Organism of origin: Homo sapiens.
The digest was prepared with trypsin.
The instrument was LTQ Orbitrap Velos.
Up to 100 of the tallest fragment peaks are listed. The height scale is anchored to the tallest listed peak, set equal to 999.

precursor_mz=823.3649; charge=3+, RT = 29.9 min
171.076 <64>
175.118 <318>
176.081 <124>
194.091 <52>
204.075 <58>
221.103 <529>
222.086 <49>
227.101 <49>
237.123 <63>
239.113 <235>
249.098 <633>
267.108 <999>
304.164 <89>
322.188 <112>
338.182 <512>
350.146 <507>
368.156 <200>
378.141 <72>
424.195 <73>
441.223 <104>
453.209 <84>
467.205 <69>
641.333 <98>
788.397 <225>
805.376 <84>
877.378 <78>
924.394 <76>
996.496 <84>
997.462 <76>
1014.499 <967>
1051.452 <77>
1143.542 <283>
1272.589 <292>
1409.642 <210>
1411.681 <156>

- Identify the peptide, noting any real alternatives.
  EHTYGQAGSQHEEPEFTVHER - 0.99

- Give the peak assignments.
  175.118 y1+; 227.101 internal-EP; 239.113 a2+; 249.098 b2-H2O+; 267.108 b2+; 304.164 y2+; 338.182 internal-TVH; 350.146 b3-H2O+; 368.156 b3+; 424.195 y3-NH3+; 441.223 y3+; 641.333 y5+; 788.397 y6+; 996.496 y8-H2O+; 997.462 y8-NH3+; 1014.499 y8+; 1143.542 y9+; 1272.589 y10+; 1409.642 y11+